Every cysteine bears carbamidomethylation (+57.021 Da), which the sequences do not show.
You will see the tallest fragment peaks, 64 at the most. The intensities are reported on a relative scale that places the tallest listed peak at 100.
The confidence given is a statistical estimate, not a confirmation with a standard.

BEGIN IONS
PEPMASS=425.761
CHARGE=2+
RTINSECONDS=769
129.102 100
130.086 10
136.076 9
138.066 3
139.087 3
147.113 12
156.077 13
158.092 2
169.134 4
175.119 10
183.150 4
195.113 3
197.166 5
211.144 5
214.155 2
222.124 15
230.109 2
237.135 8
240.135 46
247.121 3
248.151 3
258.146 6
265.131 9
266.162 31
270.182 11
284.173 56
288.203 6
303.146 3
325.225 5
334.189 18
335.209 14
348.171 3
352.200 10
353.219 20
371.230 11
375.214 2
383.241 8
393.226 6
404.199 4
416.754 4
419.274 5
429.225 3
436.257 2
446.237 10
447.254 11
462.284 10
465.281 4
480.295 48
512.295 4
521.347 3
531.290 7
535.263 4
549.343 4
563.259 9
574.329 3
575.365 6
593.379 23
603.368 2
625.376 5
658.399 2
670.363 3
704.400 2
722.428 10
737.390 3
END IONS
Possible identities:
1. EKLPVHK 0.95
Calculated monoisotopic mass: 849.5072 Da
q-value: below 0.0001
Observed mass: 849.507 Da
Residues whose order the peaks leave open: E1-K2
Ions assigned: 129.102 is y1-H2O, 130.086 is y1-NH3, 147.113 is y1, 240.135 is b2-H2O, 258.146 is b2, 266.162 is y2-H2O, 284.173 is y2, 334.189 is int. PVH, 353.219 is b3-H2O, 371.230 is b3, 383.241 is y3, 416.754 is precursor-H2O++, 462.284 is y4-H2O, 480.295 is y4, 549.343 is b5-H2O, 593.379 is y5

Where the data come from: Sampled organism(s): Mus musculus. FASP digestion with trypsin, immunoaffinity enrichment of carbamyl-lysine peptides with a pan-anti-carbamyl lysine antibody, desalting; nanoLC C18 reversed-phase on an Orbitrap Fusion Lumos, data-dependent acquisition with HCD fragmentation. Conditions of this sample: material: liver; extract: carbamyl-lysine peptide immunoenrichment. enzyme=trypsin. Mass spectrometer Orbitrap Fusion Lumos, fragmentation HCD.